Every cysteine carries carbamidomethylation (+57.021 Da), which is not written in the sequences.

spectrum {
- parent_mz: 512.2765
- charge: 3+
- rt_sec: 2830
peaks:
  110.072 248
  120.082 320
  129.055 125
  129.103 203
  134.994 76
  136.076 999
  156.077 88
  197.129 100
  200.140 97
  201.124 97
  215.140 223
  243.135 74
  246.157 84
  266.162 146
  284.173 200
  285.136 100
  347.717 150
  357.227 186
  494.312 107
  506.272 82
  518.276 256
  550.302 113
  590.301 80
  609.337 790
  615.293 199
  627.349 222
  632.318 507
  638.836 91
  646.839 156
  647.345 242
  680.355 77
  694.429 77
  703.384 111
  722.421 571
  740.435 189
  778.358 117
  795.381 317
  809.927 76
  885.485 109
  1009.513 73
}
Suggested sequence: ELIRN(+0.98)IYNSFHK (0.99)
Mods: deamidation on N5; Chemical formula: C70H107N19O20; Bonds covered: 8 of 11; Source protein: Sorting nexin-8 (SNX8, Q9Y5X2); Protein's organism: Homo sapiens
Peaks accounted for:
mz,ion
110.072,immonium H
120.082,immonium F
129.103,y1-H2O
136.076,immonium Y
215.140,a2
243.135,b2
266.162,y2-H2O
284.173,y2
285.136,FH internal
494.312,b4-H2O
506.272,p-H2O+++
518.276,y4
590.301,y9++
609.337,b5-H2O
615.293,y5-NH3
627.349,b5
632.318,y5
646.839,y10++
647.345,y10++ 13C
703.384,y11++
722.421,b6-H2O
740.435,b6
778.358,y6-NH3
795.381,y6
885.485,b7-H2O

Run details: Organism(s): Homo sapiens. Cleavage enzyme: trypsin. Precursors were fragmented using HCD.